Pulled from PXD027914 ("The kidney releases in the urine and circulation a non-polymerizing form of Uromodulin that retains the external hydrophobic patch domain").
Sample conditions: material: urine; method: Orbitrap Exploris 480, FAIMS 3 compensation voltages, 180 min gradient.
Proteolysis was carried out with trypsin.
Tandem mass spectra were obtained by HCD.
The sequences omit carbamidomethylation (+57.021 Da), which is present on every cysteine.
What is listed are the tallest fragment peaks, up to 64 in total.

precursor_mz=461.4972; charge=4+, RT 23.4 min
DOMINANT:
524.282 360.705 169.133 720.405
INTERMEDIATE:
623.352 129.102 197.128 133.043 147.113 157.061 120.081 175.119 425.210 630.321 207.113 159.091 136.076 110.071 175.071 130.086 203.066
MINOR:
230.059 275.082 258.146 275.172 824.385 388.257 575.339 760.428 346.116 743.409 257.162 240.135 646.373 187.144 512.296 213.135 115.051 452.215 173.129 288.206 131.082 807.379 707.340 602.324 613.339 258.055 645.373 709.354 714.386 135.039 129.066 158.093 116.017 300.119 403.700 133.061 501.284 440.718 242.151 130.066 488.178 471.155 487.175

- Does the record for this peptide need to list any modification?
  Modifications to report: none.

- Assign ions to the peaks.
  175.119: y1; 288.206: y2; 213.135: y3^2; 512.296: y4; 613.339: y5; 714.386: y6; 175.071: b2; 501.284: b5; 630.321: b6; 743.409: b7; 158.093: y1-17; 157.061: b2-18; 602.324: a6; 110.071: Imm-H

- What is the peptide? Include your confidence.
    SSRIGEIKEETTSHLR (secure)
Probably mixed in: SDPVVSYR, charge 2, m/z 461.74; its peaks: 203.066: b2; 300.119: b3; 524.282: y4; 623.352: y5; 720.405: y6